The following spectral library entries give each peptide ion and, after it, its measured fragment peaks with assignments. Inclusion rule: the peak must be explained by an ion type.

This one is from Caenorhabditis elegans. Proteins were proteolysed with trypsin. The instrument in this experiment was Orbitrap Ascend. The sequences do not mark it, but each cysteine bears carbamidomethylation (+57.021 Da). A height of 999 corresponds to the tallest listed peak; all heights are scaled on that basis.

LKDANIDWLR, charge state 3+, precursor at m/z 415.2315
86.096	768	imm. L/I
88.040	52	imm. D
158.093	56	y1-NH3
159.092	169	imm. W
175.119	476	y1
229.132	60	y3-NH3^2
271.651	47	b5^2
288.203	307	y2
301.115	59	internal DAN
343.161	54	internal NID
357.213	89	b3
474.282	981	y3
525.267	211	b5-NH3
542.293	321	b5
565.803	94	y9^2
571.296	87	y4-H2O
589.309	999	y4
655.377	52	b6
702.396	126	y5
Match probability: 99%

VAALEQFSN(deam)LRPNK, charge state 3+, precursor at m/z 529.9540
120.081	203	imm. F
129.102	132	y1-H2O
130.086	82	y1-NH3
143.118	515	a2
147.113	177	y1
157.134	181	internal AL-CO
171.113	495	b2
185.128	121	internal AL
212.103	107	internal PN
242.150	222	b3
243.135	74	internal LE
314.201	162	y5^2
358.208	86	y3
514.308	87	y4
544.283	193	y9-NH3^2
552.795	126	y9^2
553.300	130	y9^2 iso1
608.309	230	y10-H2O^2
617.315	410	y10^2
627.394	346	y5
673.856	275	y11^2
674.358	287	y11^2 iso1
700.368	93	y12-H2O^2
709.376	999	y12^2
742.420	178	y6
744.894	586	y13^2
829.452	255	y7
976.523	229	y8
1104.579	93	y9
Match probability: 99%